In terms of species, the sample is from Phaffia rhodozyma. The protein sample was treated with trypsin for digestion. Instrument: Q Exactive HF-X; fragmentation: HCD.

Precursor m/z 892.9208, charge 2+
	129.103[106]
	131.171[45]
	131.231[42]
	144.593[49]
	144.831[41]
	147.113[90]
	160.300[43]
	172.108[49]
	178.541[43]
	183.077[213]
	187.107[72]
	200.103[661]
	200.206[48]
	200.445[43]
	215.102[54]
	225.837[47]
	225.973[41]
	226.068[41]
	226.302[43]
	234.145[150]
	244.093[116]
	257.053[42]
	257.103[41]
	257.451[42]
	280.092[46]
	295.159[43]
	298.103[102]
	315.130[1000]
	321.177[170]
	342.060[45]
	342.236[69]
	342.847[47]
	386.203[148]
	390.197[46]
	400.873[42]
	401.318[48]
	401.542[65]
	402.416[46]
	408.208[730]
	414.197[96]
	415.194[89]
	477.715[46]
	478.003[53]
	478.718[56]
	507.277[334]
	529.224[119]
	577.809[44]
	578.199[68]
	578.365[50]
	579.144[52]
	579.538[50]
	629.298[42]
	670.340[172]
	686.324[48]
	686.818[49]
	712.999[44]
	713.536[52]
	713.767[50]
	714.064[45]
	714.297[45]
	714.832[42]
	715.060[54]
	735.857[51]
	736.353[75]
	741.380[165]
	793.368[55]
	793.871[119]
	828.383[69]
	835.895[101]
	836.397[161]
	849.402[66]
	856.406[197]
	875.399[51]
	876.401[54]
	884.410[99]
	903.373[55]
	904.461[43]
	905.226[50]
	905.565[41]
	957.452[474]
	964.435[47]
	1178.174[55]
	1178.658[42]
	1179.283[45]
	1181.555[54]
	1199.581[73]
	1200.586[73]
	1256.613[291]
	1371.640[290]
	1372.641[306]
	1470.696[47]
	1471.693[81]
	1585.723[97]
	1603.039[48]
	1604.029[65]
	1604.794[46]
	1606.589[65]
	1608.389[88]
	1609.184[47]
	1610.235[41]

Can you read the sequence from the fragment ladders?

The precursor ion (m/z 892.9208, charge 2+) has a neutral mass of 1783.827 Da.

y series, reading in from the C-terminus, initial value water plus a proton (19.018):
y1 147.113: +128.095 = K
y2 234.145: +87.032 = S
y3 321.177: +87.032 = S
y4 408.208: +87.031 = S
y5 507.277: +99.069 = V
y6 670.340: +163.063 = Y
y7 741.380: +71.040 = A
y8 856.406: +115.026 = D
y9 957.452: +101.046 = T
y(n) 1199.581: +242.129 = tentatively E + L/I, or K + N, order unknown
y(n) 1256.613: +57.032 = G
y(n) 1371.640: +115.027 = D
y(n) 1470.696: +99.056 = V
y(n) 1585.723: +115.027 = D
Step from the final y ion to the whole peptide (MH+): 199.11 = tentatively A + Q, order unknown

The b ions, taken from the N-terminus, build up from a proton (1.007):
b2 200.103: +199.096 = tentatively A + Q, order unknown
b3 315.130: +115.027 = D
b4 414.197: +99.067 = V
b5 529.224: +115.027 = D
b7 828.383: +299.159 = tentatively L/I + W, order unknown

The steps fix {199.096}DVDG{242.129}TDAYVSSSK, where a mass stands for residues that they leave open.

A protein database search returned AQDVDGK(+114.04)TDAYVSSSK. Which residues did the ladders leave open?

199.096 = AQ (calculated 199.096)
242.129 = K(+114.04) (calculated 242.138)
Calculated mass 1783.822 Da; observed 1783.827 Da.

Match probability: 99%
Annotated peaks: 315.13 (b3) | 408.21 (y4) | 200.10 (b2) | 957.45 (y9) | 507.28 (y5) | 1372.64 (y12 iso1) | 1256.61 (y11) | 1371.64 (y12) | 183.08 (b2-NH3) | 856.41 (y8) | 670.34 (y6) | 321.18 (y3) | 741.38 (y7) | 234.15 (y2) | 386.20 (a4) | 529.22 (b5) | 244.09 (int(QD)) | 129.10 (y1-H2O) | 298.10 (b3-NH3) | 884.41 (precursor-NH3++) | 1585.72 (y14) | 414.20 (b4) | 147.11 (y1) | 415.19 (int(DGK(+114.04))) | 1471.69 (y13 iso1) | 736.35 (y13++ iso1) | 1200.59 (y10 iso1) | 1199.58 (y10) | 187.11 (int(VS)) | 828.38 (b7) | 793.37 (y14++) | 215.10 (int(DV)) | 735.86 (y13++) | 172.11 (a2) | 686.32 (y12++) | 1470.70 (y13) | 390.20 (y4-H2O)